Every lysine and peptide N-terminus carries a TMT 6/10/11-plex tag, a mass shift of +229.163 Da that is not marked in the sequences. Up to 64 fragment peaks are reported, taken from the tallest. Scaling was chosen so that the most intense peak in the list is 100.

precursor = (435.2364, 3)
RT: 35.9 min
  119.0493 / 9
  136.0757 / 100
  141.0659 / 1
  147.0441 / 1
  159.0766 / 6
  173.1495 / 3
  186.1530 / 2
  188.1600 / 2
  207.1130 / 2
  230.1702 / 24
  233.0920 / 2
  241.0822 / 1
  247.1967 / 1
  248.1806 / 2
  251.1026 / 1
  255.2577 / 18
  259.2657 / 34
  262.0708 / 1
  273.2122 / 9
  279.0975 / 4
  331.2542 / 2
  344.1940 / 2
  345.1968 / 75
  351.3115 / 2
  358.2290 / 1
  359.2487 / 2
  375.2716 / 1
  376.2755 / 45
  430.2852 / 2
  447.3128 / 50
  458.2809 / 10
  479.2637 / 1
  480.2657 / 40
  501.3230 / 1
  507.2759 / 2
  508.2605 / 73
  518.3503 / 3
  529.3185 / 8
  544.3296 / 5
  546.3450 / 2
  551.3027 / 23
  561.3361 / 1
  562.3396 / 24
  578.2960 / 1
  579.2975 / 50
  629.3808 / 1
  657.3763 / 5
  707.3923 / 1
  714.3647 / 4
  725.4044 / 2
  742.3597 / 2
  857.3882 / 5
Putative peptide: DYAYDAK
Confidence in the match: 0.99
Close rivals: none close
PTMs: only the fixed ones; Precursor error: +0.9 ppm; Share of listed intensity explained: 80%; Cleavages seen: 6 of 6; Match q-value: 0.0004; Measured neutral mass: 1302.687 Da; Stretches of unproven order: none
Fragment assignments: [(376.2755, "y1"), (447.3128, "y2"), (562.3396, "y3"), (725.4044, "y4"), (345.1968, "b1"), (508.2605, "b2"), (579.2975, "b3"), (742.3597, "b4"), (857.3882, "b5"), (359.2487, "y1-NH3"), (430.2852, "y2-NH3"), (544.3296, "y3-H2O"), (707.3923, "y4-H2O"), (480.2657, "a2"), (551.3027, "a3"), (714.3647, "a4"), (251.1026, "int YD-CO"), (279.0975, "int YD"), (136.0757, "imm(Y)"), (230.1702, "cleaved tag")]

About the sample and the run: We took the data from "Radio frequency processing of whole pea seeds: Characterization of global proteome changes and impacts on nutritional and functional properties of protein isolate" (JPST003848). organism=Lathyrus oleraceus subsp. oleraceus. Recorded for this sample: material: seed protein isolate. The digestion used trypsin. The instrument used was Q Exactive.